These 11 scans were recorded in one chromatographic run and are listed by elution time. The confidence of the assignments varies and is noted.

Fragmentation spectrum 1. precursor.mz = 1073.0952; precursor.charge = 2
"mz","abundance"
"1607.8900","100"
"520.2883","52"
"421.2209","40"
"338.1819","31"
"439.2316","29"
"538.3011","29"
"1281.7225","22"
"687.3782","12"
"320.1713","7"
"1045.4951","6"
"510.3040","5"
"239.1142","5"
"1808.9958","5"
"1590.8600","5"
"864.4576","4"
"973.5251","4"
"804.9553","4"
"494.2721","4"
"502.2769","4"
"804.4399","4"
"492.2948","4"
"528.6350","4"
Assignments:
m/z 239.11: internal HT
m/z 320.17: b3-H2O
m/z 338.18: b3
m/z 421.22: b4-H2O
m/z 439.23: b4
m/z 510.30: a5
m/z 520.29: b5-H2O
m/z 538.30: b5
m/z 687.38: y7
m/z 804.44: y16^2
m/z 864.46: b8
m/z 1281.72: y13
m/z 1590.86: y16-NH3
m/z 1607.89: y16
Proposed sequence: TVHTVPTQPIAGQKPGTSGLR [0.90]
Order not shown by the fragments: T1-H3, P6-Q8, P9-K14, P15-R21

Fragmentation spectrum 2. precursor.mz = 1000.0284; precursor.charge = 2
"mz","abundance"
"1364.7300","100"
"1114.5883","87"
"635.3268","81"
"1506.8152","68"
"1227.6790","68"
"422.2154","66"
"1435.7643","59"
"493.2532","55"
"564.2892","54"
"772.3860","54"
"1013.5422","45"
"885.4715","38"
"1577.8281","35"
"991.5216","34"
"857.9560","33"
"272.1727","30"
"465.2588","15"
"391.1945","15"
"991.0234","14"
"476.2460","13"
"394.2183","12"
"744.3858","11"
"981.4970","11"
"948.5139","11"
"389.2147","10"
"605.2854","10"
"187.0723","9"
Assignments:
m/z 272.17: y2
m/z 394.22: a5
m/z 422.22: b5
m/z 465.26: a6
m/z 493.25: b6
m/z 564.29: b7
m/z 635.33: b8
m/z 772.39: b9
m/z 857.96: y17^2
m/z 885.47: b10
m/z 991.02: p-H2O^2
m/z 991.52: p-NH3^2
m/z 1013.54: y10
m/z 1114.59: y11
m/z 1227.68: y12
m/z 1364.73: y13
m/z 1435.76: y14
m/z 1506.82: y15
Proposed sequence: AGGVHAAAHITGGGITENLPR [0.90]
Order not shown by the fragments: A1-V4, G12-L19, P20-R21

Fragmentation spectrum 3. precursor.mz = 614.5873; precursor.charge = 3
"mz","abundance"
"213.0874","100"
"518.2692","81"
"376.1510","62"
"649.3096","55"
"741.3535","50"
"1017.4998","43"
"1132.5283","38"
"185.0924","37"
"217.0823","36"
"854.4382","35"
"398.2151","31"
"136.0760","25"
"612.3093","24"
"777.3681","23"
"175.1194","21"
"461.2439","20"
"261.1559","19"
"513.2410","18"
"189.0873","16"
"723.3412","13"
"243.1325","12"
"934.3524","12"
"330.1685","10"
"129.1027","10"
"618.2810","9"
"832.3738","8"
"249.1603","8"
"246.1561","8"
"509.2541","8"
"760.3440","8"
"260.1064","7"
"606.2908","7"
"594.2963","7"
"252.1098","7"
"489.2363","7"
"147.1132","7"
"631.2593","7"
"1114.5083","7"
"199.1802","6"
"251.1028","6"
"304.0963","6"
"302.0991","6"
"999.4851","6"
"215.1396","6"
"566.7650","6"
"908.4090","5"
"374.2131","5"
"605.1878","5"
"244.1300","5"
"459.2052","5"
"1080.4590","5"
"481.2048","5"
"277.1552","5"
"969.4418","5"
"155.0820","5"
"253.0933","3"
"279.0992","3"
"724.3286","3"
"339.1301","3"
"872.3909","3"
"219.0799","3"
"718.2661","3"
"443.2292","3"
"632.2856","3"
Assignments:
m/z 175.12: y1
m/z 189.09: a2
m/z 217.08: b2
m/z 246.16: y2
m/z 302.10: internal EGD
m/z 304.10: internal GDM
m/z 330.17: b3
m/z 374.21: y3
m/z 459.21: b4
m/z 461.24: y4
m/z 518.27: y5
m/z 631.26: b6
m/z 632.29: y6-NH3
m/z 649.31: y6
m/z 760.34: y7-NH3
m/z 777.37: y7
m/z 908.41: y8
m/z 934.35: b9
m/z 1080.46: y10
Proposed sequence: SEIEGDMGDMQMGSQAR [0.99]
Order not shown by the fragments: S1-E2, G5-D6, G8-D9

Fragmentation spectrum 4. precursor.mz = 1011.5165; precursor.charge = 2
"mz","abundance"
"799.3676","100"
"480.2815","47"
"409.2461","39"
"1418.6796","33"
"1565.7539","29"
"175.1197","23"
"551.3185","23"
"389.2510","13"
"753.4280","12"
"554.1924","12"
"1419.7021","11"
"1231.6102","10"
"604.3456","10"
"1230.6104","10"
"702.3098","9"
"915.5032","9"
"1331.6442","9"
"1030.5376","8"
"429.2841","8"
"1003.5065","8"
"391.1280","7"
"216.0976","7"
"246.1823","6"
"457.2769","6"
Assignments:
m/z 175.12: y1
m/z 389.25: y3
m/z 429.28: a4
m/z 457.28: b4
m/z 604.35: b5
m/z 915.50: y8
m/z 1030.54: y9
m/z 1230.61: y11
m/z 1231.61: y11 M+1
m/z 1331.64: y12
m/z 1418.68: y13
m/z 1565.75: y14
Proposed sequence: KSQIFSTAEDNQNAVTIR [0.90]
Order not shown by the fragments: K1-I4, A8-E9, N11-V15, T16-I17

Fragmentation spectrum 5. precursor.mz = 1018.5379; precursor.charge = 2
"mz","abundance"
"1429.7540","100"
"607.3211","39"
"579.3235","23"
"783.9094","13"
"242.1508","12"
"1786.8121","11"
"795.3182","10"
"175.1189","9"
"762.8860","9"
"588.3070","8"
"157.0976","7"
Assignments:
m/z 175.12: y1
m/z 242.15: b2
m/z 579.32: a5
m/z 607.32: b5
m/z 783.91: y14^2
m/z 1429.75: y13
Proposed sequence: LQVEHPVTEETTGIDLVR [0.60]

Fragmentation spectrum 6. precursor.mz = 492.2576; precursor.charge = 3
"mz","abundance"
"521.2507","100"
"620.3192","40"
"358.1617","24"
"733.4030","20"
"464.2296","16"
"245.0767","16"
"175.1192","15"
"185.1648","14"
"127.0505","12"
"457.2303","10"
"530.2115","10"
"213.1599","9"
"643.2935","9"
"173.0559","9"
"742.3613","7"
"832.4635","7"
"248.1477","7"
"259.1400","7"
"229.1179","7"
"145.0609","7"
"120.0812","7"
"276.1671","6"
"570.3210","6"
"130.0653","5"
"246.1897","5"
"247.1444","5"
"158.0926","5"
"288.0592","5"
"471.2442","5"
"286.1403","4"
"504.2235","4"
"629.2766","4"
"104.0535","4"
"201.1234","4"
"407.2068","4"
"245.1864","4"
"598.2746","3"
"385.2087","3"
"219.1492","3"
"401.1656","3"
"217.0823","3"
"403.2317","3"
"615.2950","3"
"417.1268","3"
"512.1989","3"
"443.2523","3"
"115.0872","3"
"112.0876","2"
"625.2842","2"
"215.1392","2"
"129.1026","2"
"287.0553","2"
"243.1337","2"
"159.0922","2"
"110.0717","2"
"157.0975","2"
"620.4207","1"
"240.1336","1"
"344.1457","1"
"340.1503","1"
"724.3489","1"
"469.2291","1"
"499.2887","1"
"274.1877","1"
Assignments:
m/z 104.05: imm(M)
m/z 112.09: imm(R-NH3)
m/z 129.10: internal VG-CO
m/z 145.06: a2
m/z 157.10: internal VG
m/z 158.09: y1-NH3
m/z 173.06: b2
m/z 175.12: y1
m/z 185.16: internal IV-CO
m/z 201.12: internal DI-CO
m/z 213.16: internal IV
m/z 215.14: internal EI-CO
m/z 217.08: internal DE-CO
m/z 229.12: internal DI
m/z 243.13: internal EI
m/z 245.08: internal DE
m/z 259.14: y2-NH3
m/z 276.17: y2
m/z 286.14: b3
m/z 340.15: internal IDE-H2O
m/z 344.15: internal DID
m/z 358.16: internal IDE
m/z 401.17: b4
m/z 407.21: y3
m/z 457.23: internal DEIV
m/z 464.23: y4
m/z 471.24: internal IDEI
m/z 504.22: y5-NH3
m/z 512.20: b5-H2O
m/z 521.25: y5
m/z 530.21: b5
m/z 615.30: a6
m/z 620.32: y6
m/z 625.28: b6-H2O
m/z 643.29: b6
m/z 724.35: b7-H2O
m/z 733.40: y7
m/z 742.36: b7
Proposed sequence: GDIDEIVLVGGMTR [0.99]
Order not shown by the fragments: G1-D2

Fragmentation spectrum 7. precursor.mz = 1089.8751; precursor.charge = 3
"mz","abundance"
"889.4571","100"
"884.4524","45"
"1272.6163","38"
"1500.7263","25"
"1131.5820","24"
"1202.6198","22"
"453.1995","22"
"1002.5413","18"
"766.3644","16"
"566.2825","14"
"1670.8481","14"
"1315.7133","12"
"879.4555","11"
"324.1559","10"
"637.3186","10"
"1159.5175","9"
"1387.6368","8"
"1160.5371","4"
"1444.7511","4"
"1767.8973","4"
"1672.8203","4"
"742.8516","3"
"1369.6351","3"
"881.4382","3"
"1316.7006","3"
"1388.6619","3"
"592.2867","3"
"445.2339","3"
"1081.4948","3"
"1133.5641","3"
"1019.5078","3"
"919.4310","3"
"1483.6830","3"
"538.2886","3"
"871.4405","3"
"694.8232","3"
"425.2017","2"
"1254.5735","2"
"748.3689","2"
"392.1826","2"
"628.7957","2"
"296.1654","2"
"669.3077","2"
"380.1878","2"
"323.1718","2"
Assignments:
m/z 323.17: internal PGPA
m/z 324.16: internal PPE
m/z 392.18: internal DLY
m/z 445.23: y8^2
m/z 453.20: internal PPEE
m/z 566.28: internal PPEEL
m/z 592.29: y5
m/z 637.32: internal PPEELA
m/z 669.31: internal PEELAE
m/z 871.44: y8-H2O
m/z 881.44: b9
m/z 884.45: y16^2
m/z 889.46: y8
m/z 1002.54: y9
m/z 1131.58: y10
m/z 1202.62: y11
m/z 1272.62: b12
m/z 1315.71: y12
m/z 1369.64: b13-H2O
m/z 1387.64: b13
m/z 1444.75: y13
m/z 1483.68: b14-NH3
m/z 1500.73: b14
m/z 1670.85: y15
m/z 1767.90: y16
Proposed sequence: IDPGPASDKDLYDLPPEELAEIPTVC(cam)GSLR [0.90]
Order not shown by the fragments: I1-K9, D10-Y12, P16-E17, P23-V25, C26-R30

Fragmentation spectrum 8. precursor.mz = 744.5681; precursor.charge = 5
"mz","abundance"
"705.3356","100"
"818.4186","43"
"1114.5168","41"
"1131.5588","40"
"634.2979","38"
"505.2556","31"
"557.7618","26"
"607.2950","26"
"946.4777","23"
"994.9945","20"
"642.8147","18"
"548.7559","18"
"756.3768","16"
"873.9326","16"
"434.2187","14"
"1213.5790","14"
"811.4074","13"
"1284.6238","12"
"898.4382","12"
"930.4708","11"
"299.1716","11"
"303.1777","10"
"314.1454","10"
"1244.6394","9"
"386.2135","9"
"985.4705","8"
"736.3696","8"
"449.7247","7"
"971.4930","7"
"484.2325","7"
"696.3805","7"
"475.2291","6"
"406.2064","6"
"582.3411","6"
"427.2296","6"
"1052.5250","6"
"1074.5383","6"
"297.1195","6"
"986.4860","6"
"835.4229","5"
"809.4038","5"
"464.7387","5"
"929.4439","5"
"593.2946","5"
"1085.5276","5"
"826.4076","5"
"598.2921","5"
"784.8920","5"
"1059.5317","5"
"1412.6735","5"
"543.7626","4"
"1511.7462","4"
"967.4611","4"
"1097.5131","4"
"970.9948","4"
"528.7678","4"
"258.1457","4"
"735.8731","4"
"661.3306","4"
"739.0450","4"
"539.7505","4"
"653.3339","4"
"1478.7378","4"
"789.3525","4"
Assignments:
m/z 258.15: internal VGT
m/z 299.17: internal VAQ
m/z 303.18: y2
m/z 314.15: internal GQQ
m/z 386.21: b4
m/z 406.21: b8^2
m/z 427.23: internal IGQQ
m/z 434.22: y3
m/z 449.72: b9^2
m/z 464.74: y8-H2O^2
m/z 484.23: b10-H2O^2
m/z 505.26: y4
m/z 528.77: y9-H2O^2
m/z 548.76: b11-H2O^2
m/z 557.76: b11^2
m/z 582.34: b6
m/z 598.29: b12-H2O^2
m/z 607.30: b12^2
m/z 634.30: y5
m/z 642.81: b13^2
m/z 696.38: b7
m/z 705.34: y6
m/z 756.38: b15^2
m/z 784.89: b16^2
m/z 811.41: b8
m/z 818.42: y7
m/z 826.41: b17-H2O^2
m/z 898.44: b9
m/z 929.44: y8-NH3
m/z 946.48: y8
m/z 967.46: b10-H2O
m/z 970.99: b20^2
m/z 971.49: b20^2 M+1
m/z 985.47: b10
m/z 1074.54: y9
m/z 1114.52: b11
m/z 1131.56: y10
m/z 1213.58: b12
m/z 1244.64: y11
m/z 1284.62: b13
m/z 1412.67: b14
m/z 1478.74: y13
m/z 1511.75: b15
Proposed sequence: SAARPVNDSSEVAQVGTISANGESFIGQQIAEAMQR [0.99]
Order not shown by the fragments: S1-R4, P5-V6, T17-A20, N21-E23, S24-F25, Q35-R36

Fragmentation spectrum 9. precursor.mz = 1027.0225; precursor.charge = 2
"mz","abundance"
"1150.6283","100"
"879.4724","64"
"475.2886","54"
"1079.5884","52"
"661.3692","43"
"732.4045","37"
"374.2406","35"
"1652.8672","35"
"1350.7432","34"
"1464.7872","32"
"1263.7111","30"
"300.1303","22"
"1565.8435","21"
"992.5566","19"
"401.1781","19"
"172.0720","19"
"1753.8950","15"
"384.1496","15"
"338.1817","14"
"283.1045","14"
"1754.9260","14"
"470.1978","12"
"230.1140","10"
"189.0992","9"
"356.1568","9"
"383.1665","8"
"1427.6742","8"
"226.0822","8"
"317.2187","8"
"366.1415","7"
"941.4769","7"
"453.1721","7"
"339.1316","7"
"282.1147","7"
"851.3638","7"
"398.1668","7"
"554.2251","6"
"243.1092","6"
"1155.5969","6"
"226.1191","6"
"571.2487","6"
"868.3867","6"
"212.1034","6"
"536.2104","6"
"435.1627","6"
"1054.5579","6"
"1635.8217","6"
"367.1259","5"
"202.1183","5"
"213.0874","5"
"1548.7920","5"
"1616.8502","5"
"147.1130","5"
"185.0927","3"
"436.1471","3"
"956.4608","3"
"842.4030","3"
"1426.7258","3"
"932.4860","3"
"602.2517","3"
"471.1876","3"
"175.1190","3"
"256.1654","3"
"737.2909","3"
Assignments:
m/z 147.11: y1
m/z 172.07: b2
m/z 202.12: internal QT-CO
m/z 212.10: internal QT-H2O
m/z 230.11: internal QT
m/z 243.11: internal NQ
m/z 283.10: b3-NH3
m/z 300.13: b3
m/z 317.22: y3
m/z 374.24: y4
m/z 383.17: b4-H2O
m/z 384.15: b4-NH3
m/z 401.18: b4
m/z 470.20: b5-H2O
m/z 471.19: b5-NH3
m/z 475.29: y5
m/z 571.25: b6-H2O
m/z 661.37: y6
m/z 732.40: y7
m/z 879.47: y8
m/z 932.49: y18-H2O^2
m/z 992.56: y9
m/z 1079.59: y10
m/z 1150.63: y11
m/z 1263.71: y12
m/z 1350.74: y13
m/z 1464.79: y14
m/z 1565.84: y15
m/z 1652.87: y16
Proposed sequence: GNQTSTNSIASIFAWTGGLK [0.99]
Order not shown by the fragments: G1-N2, G18-L19
Another precursor seems to contribute: AAIFDDGHSWVGGNPQGDVTLVEFIDYR, charge 3, m/z 1026.82; its peaks: y1 175.12, b3 256.17, y2 338.18, y6 842.40, y7 941.48, y8 1054.56, y12 1426.73

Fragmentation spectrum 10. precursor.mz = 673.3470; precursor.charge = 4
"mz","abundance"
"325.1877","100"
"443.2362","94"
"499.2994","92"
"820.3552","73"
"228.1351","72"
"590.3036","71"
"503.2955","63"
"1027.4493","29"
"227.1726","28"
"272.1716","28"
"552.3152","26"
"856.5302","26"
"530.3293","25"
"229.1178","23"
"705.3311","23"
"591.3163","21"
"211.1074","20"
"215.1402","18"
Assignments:
m/z 211.11: b2-NH3
m/z 228.14: b2
m/z 229.12: internal DL
m/z 272.17: y2
m/z 325.19: b3
m/z 443.24: y4
m/z 552.32: b5
m/z 590.30: y5
m/z 705.33: y6
m/z 820.36: y7
Proposed sequence: INPLNPVDLVIDHSVMIDDFGNPR [0.90]
Order not shown by the fragments: I1-N2, L4-N5, P6-I17, G21-N22, P23-R24

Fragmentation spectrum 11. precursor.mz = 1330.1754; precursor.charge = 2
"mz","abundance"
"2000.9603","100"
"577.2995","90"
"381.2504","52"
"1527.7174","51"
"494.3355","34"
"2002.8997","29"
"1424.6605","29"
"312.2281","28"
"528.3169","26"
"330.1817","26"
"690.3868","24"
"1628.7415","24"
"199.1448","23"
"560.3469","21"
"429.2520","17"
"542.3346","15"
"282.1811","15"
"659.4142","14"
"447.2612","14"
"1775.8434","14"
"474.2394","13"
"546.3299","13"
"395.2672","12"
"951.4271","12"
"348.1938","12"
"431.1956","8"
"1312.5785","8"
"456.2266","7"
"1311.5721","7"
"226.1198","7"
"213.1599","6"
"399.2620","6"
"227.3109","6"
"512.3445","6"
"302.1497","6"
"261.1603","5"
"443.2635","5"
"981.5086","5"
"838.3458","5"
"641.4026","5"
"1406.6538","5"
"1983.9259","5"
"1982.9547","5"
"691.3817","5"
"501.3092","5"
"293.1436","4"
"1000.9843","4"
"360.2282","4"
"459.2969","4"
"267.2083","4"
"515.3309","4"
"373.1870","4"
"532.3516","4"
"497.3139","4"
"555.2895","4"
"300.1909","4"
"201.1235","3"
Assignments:
m/z 199.14: b2
m/z 201.12: internal SL
m/z 213.16: internal VL
m/z 226.12: internal PGA
m/z 261.16: internal LF
m/z 302.15: internal PGF
m/z 312.23: b3
m/z 330.18: internal LFS-H2O
m/z 348.19: internal LFS
m/z 360.23: internal VLF
m/z 373.19: internal PGAF
m/z 431.20: internal PGFE
m/z 447.26: internal VLFS
m/z 459.30: b4
m/z 474.24: internal PGAFT
m/z 528.32: b5-H2O
m/z 546.33: b5
m/z 577.30: y5
m/z 641.40: b6-H2O
m/z 659.41: b6
m/z 690.39: y6
m/z 981.51: y8
m/z 1000.98: y18^2
m/z 1312.58: y11-NH3
m/z 1527.72: y13
m/z 1775.84: y15
m/z 1982.95: y18-H2O
m/z 1983.93: y18-NH3
m/z 2000.96: y18
Proposed sequence: VVLFSLPGAFTPTC(cam)STYQLPGFEK [0.90]
Order not shown by the fragments: P7-A9, F10-T11, P12-T16, Y17-Q18, P20-K24

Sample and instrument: The sample was taken from Paracoccus denitrificans PD1222. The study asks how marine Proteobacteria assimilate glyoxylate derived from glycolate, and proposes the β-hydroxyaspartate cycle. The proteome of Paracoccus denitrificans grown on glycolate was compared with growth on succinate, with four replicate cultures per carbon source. Conditions of this sample: strain: PD1222; material: cells; time: mid-exponential phase; extract: SDS lysate, tryptic peptides (SP3). Enzymatic digestion was performed using trypsin. MS instrument: Q Exactive.